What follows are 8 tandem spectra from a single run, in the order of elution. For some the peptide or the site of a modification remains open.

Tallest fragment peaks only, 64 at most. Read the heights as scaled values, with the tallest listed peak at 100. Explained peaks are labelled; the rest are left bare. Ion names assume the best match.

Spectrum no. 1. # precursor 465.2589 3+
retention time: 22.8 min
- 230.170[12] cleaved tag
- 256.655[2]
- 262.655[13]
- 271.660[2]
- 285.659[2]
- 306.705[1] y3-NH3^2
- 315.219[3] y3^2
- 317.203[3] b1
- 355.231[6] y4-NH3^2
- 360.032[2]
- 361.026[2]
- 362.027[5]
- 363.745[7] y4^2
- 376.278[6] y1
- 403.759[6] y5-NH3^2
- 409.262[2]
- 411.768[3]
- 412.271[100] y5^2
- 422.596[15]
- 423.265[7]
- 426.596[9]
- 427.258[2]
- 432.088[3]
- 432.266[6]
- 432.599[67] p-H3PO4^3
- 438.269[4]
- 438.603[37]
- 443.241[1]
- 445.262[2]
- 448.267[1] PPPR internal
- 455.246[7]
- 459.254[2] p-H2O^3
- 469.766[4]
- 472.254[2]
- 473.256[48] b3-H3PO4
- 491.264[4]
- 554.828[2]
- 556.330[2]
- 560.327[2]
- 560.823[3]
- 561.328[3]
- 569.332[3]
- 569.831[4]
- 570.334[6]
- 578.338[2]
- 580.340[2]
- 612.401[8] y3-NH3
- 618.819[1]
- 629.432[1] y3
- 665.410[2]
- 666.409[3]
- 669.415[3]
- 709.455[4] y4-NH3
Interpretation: [TMT6plex]-SSS[Phospho]PPPRK[TMT6plex] (75%); else [TMT6plex]-SS[Phospho]SPPPRK[TMT6plex] (25%)
Same sequence; the site is what is uncertain.

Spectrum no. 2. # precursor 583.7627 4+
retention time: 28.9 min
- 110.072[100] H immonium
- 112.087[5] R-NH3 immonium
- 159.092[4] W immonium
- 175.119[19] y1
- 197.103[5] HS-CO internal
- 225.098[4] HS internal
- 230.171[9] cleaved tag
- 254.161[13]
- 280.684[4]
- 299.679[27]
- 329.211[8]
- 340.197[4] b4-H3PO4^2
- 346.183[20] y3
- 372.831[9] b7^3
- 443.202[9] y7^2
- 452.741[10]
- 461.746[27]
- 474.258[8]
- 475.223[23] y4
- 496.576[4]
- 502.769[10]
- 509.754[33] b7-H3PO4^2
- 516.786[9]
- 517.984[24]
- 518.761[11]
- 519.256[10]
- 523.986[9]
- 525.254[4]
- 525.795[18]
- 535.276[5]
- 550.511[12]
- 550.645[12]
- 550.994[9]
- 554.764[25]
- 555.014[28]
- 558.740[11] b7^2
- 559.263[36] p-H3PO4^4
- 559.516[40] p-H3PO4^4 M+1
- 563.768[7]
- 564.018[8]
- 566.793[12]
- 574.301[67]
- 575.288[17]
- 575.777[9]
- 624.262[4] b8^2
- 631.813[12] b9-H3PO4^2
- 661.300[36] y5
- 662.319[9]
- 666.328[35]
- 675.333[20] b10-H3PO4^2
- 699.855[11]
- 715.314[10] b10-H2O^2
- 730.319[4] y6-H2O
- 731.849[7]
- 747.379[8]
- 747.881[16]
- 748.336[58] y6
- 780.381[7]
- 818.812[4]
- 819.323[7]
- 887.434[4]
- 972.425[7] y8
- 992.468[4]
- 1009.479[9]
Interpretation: [TMT6plex]-S[Phospho]RHSSHDMLSHSWEGNR (55%); else [TMT6plex]-SRHS[Phospho]SHDMLSHSWEGNR (35%); else [TMT6plex]-SRHSS[Phospho]HDMLSHSWEGNR (5%)
Same sequence; the site is what is uncertain.

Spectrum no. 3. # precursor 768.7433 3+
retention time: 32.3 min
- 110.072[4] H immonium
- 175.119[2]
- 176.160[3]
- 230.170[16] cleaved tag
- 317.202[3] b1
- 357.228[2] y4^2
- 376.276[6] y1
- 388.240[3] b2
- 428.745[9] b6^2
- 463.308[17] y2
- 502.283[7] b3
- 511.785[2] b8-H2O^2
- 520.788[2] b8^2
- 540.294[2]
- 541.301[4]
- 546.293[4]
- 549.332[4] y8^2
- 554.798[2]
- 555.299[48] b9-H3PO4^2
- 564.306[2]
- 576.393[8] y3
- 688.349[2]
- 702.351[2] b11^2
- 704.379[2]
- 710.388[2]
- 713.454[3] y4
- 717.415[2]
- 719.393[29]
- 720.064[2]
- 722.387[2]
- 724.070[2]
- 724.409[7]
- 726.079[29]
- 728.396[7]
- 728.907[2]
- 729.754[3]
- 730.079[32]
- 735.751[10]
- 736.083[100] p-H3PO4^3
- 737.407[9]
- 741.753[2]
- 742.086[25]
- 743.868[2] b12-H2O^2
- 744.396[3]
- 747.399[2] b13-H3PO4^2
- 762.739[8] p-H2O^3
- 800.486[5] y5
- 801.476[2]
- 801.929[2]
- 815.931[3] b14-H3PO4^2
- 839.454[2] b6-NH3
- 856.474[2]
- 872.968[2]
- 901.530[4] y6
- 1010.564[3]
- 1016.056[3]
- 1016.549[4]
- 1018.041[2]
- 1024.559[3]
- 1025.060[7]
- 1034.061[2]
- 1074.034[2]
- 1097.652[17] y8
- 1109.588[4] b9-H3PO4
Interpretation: [TMT6plex]-SANPTRPSS[Phospho]PVTSHISK[TMT6plex] (98%)

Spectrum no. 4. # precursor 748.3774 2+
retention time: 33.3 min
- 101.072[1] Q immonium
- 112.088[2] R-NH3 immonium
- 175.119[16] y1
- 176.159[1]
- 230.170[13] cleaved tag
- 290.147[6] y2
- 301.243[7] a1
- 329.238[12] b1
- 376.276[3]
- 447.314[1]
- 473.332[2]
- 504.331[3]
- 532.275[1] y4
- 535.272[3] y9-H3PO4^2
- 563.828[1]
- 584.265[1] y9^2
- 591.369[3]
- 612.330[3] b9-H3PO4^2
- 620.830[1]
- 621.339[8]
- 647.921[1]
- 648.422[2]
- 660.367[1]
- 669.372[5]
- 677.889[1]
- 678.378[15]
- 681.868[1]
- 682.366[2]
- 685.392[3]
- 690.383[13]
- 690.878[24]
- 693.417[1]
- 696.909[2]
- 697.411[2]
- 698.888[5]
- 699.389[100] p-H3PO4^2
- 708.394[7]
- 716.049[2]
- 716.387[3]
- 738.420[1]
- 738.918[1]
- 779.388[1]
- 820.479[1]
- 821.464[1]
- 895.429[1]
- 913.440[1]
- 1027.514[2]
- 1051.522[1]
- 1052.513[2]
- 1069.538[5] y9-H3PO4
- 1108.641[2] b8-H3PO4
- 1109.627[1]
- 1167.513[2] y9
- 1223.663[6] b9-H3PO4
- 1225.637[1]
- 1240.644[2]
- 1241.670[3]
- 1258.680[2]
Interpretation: [TMT6plex]-VPSRQS[Phospho]LEDR (45%); else [TMT6plex]-VPS[Phospho]RQSLEDR (45%)
Same sequence; the site is what is uncertain.

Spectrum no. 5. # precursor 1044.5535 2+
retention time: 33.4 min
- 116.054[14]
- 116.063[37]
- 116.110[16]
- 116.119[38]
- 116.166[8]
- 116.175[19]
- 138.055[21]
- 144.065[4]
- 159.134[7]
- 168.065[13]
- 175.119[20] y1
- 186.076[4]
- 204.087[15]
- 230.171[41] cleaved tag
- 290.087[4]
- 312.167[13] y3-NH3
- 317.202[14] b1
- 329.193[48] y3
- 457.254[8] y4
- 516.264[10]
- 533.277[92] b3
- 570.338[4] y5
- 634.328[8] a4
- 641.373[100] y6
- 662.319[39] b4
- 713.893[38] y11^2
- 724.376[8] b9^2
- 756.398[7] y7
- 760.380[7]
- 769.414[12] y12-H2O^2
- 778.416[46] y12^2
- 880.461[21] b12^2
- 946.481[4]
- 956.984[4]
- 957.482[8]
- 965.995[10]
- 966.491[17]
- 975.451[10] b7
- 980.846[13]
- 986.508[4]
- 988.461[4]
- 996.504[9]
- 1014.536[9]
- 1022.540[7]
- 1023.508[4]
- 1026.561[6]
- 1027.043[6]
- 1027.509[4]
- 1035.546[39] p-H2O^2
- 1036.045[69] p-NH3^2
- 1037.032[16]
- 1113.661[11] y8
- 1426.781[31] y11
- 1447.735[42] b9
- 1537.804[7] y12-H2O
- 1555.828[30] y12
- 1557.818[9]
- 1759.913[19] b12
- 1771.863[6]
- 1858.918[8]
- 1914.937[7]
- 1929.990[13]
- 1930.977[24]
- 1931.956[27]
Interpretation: [TMT6plex]-STDEPSEK[TMT6plex]DALQPGR (99%)

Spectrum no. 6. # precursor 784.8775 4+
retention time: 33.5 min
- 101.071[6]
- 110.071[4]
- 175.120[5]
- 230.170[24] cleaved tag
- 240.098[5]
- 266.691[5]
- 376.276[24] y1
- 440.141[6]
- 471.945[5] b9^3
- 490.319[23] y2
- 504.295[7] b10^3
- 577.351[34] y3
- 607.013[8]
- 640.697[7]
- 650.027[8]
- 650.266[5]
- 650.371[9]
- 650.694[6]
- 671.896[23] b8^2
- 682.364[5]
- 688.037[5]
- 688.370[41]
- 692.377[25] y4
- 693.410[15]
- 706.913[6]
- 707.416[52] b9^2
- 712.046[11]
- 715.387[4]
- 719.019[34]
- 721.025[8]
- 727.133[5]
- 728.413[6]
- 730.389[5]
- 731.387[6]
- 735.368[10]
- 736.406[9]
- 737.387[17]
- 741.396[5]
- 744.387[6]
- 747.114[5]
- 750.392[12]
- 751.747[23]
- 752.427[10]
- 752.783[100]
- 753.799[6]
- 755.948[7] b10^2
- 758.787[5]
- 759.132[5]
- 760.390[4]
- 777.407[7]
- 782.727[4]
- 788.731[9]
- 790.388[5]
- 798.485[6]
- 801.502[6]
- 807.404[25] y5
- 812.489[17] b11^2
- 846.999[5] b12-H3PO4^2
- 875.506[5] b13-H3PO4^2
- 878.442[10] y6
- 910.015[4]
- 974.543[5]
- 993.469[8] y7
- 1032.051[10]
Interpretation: [TMT6plex]-K[TMT6plex]TARPNSEAPLS[Phospho]GS[Phospho]EDADDSNK[TMT6plex] (99%)

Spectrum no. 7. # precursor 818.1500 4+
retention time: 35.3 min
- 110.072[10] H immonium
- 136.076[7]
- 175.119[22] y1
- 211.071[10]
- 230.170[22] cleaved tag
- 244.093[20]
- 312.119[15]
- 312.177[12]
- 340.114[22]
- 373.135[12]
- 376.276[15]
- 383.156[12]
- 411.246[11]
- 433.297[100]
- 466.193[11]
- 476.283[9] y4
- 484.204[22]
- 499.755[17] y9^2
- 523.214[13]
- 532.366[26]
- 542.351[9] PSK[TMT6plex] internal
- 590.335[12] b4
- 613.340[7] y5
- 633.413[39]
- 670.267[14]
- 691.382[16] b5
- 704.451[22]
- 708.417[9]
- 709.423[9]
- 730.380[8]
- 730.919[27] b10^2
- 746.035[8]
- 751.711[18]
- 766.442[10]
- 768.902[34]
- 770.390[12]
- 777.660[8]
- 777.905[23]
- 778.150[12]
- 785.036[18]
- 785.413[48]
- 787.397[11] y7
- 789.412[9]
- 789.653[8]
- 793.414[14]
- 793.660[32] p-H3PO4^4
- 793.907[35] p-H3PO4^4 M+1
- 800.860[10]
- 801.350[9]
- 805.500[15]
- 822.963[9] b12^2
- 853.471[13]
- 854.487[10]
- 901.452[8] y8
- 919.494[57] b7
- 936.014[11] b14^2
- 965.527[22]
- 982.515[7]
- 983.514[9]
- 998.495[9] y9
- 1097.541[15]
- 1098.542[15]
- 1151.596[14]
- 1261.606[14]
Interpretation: [TMT6plex]-TSTATIDPSK[TMT6plex]PSPESM[Oxidation]S[Phospho]PNSSHTLSR (70%); else [TMT6plex]-TSTATIDPSK[TMT6plex]PSPES[Phospho]M[Oxidation]SPNSSHTLSR (15%)
Same sequence; the site is what is uncertain.

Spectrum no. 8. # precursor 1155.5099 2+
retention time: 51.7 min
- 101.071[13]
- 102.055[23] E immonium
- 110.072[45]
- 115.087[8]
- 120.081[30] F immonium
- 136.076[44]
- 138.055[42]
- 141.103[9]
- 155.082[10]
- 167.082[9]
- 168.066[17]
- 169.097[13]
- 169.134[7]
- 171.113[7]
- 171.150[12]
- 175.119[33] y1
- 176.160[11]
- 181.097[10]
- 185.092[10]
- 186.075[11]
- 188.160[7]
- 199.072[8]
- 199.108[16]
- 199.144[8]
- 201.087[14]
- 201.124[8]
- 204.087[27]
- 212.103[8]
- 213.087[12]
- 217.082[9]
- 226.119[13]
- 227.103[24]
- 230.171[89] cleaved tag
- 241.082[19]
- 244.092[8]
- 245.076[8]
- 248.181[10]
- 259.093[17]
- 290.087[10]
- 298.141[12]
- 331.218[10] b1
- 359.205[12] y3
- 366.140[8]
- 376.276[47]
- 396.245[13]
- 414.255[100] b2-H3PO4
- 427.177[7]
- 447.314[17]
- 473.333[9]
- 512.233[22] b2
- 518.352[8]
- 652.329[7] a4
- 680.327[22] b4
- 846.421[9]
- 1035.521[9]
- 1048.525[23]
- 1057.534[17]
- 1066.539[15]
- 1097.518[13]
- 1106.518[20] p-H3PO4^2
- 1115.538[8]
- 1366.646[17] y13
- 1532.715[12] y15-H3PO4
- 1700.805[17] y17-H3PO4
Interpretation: [TMT6plex]-TT[Phospho]PAPS[Phospho]PGSANESFFAPSR (90%)

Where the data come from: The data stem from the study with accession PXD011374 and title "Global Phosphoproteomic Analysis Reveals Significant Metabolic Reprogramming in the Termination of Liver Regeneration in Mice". Sample organism: Mus musculus. The sample: material: liver; extract: phosphopeptides (IMAC enrichment). The proteins had been digested by trypsin. Mass spectrometer Q Exactive Plus, fragmentation HCD.